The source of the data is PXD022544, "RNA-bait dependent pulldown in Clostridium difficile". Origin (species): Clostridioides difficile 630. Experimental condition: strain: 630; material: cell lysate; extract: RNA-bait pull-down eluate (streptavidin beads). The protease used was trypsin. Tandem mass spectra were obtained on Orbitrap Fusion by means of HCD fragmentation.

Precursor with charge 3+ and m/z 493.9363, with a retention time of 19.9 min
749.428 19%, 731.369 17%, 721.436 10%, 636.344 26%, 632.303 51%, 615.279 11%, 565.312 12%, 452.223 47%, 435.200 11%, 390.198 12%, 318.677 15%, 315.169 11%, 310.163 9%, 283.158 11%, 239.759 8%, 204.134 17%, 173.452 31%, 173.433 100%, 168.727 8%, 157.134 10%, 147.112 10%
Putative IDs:
#1 KGEHIALVGANGEGK	firm, 99%
Precursor mass error: +2.0 ppm
Organism: Clostridioides difficile
Residues whose order the peaks leave open: K1-E3, G9-N11, G12-E13
Assignments: 147.112 is y1+; 204.134 is y2+; 283.158 is b5++; 310.163 is b6-NH3++; 315.169 is b3+; 318.677 is b6++; 390.198 is y4+; 435.200 is b4-NH3+; 452.223 is b4+; 565.312 is b5+; 615.279 is y7-NH3+; 632.303 is y7+; 636.344 is b6+; 721.436 is a7+; 731.369 is y8+; 749.428 is b7+